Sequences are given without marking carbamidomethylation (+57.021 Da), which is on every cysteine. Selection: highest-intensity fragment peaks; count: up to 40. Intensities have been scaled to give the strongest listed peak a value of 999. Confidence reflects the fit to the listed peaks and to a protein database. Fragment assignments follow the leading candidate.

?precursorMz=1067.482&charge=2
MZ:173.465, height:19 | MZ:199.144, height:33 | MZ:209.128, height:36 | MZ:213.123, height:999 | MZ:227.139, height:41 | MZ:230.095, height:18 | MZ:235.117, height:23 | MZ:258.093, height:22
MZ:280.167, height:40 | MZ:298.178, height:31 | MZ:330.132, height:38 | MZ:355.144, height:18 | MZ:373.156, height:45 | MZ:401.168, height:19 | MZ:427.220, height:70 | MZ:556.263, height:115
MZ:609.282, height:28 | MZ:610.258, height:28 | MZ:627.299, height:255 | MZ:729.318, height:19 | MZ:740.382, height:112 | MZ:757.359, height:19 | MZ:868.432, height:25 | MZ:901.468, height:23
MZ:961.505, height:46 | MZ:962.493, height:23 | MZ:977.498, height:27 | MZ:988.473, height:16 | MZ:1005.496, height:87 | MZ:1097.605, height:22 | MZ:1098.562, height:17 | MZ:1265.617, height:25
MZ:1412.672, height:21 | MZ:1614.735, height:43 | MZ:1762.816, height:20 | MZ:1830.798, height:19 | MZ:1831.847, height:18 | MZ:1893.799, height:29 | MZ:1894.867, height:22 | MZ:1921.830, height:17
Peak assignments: 213.123 is y2, 373.156 is y3, 227.139 is b2, 298.178 is b3, 427.220 is b4, 556.263 is b5, 627.299 is b6, 740.382 is b7, 868.432 is b8, 1005.496 is b9, 1265.617 is b11, 1412.672 is b12, 1614.735 is b14, 1921.830 is b16, 355.144 is y3-H2O, 209.128 is b2-H2O, 280.167 is b3-H2O, 609.282 is b6-H2O, 988.473 is b9-NH3, 199.144 is a2, 235.117 is internal-HP, 330.132 is internal-AEE, 401.168 is internal-AEEA
Sequence: [Delta:H(2)C(2)]-ISAEEALQHPYFSDFCPP [0.80]; else something unlisted [0.20]

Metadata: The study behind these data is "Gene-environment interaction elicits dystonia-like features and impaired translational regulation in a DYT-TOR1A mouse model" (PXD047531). The analysed material came from Mus musculus. Recorded for this sample: material: cerebral cortex; treatment: naive (no nerve injury); fraction: 5. Proteins were proteolysed with trypsin. Spectra were acquired by HCD fragmentation; the instrument was Orbitrap Fusion.